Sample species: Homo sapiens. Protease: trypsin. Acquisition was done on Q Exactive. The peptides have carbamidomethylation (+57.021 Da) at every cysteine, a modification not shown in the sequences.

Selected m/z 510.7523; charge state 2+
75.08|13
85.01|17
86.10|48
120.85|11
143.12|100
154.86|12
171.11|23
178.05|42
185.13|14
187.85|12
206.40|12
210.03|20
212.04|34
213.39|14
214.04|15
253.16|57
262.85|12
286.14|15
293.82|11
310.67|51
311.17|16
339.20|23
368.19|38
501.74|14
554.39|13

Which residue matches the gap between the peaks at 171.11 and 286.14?
The residue matching the gap of 115.03 is aspartate (D), residue mass 115.03.

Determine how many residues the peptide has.
9 residues.

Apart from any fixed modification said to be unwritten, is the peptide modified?
Yes - a heavy SILAC label on R6 and a heavy SILAC label on R9.

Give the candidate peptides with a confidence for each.
GLDDDR(+10)GPR(+10)
Probability correct: 99%
Other candidates: nothing close

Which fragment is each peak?
86.10 is Imm-L/I, 143.12 is a2, 171.11 is b2, 185.13 is y1, 253.16 is y4²⁺, 286.14 is b3, 310.67 is y5²⁺, 339.20 is y3, 368.19 is y6²⁺, 501.74 is precursor-H2O²⁺